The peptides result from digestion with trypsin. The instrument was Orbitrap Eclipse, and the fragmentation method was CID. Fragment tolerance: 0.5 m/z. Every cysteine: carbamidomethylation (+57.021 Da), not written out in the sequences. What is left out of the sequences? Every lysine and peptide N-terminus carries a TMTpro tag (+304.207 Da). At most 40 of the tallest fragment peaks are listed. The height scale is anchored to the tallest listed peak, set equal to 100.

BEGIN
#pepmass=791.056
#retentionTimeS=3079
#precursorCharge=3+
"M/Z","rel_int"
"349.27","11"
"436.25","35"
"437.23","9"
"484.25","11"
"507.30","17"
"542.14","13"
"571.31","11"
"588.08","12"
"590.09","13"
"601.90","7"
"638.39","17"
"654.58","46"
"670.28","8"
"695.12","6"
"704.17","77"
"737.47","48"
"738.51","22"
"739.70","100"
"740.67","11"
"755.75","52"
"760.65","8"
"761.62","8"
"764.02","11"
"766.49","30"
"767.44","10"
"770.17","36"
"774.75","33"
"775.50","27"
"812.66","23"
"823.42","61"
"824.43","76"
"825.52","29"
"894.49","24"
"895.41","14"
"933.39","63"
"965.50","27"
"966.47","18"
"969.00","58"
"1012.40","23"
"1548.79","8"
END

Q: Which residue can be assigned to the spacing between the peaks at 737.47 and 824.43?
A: Gap of 86.96 observed, consistent with residue mass 87.03 for serine (S).

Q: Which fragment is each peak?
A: 349.27 = y3 +SSR, 436.25 = y4 +S, 507.30 = y5 +A, 638.39 = y6 +M, 766.49 = y7 +Q, 823.42 = y8 +G, 894.49 = y9 +A, 965.50 = y10 +A, 737.47 = b4, 824.43 = b5 +S, 590.09 = b8++ +PQE, 654.58 = b9++ +E, 704.17 = b10++ +V, 739.70 = b11++ +A, 1548.79 = b12 +A, 933.39 = b15++ +GQM, 1012.40 = b17++ +AS, 695.12 = b10-H2O++, 774.75 = y15++ or b12++, 437.23 = y4 isotope, 738.51 = b4 isotope, 767.44 = y7 isotope, 825.52 = b5 isotope, 895.41 = y9 isotope, 966.47 = y10 isotope

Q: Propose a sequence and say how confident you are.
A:
1. AM[Oxidation]TLSPQEEVAAGQMASSSR, probability 0.99

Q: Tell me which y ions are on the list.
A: y3, y4, y5, y6, y7, y8, y9 and y10.